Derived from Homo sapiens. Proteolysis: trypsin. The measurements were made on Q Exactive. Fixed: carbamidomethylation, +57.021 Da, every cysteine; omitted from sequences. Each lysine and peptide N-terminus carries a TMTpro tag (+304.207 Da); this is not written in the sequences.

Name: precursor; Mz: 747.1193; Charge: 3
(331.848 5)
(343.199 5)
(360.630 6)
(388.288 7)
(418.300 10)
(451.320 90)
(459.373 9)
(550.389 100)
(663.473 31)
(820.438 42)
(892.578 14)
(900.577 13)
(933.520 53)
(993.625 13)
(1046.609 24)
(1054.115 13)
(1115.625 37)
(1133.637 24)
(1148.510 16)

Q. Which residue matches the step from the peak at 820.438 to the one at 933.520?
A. Taking the difference yields 113.082, in agreement with leucine or isoleucine (L/I), residue mass 113.084.

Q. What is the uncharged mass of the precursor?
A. The value is 2238.336 Da, the product of (m/z − 1.00728) and 3.

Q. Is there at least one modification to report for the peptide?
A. None to report.

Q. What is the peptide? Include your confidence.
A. IESEGLLSLTTQLVK [0.99]

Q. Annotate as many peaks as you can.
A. y2 at 550.389, y1 at 451.320, b6 at 933.520, b5 at 820.438, b8-H2O at 1115.625, y3 at 663.473, b7 at 1046.609, b8 at 1133.637, y5 at 892.578, y6 at 993.625, b1 at 418.300, int. TQL at 343.199

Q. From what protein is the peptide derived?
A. Small ribosomal subunit protein mS27 (MRPS27, Q92552), residues 347 to 361.

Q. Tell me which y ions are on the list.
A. y1, y2, y3, y5 and y6.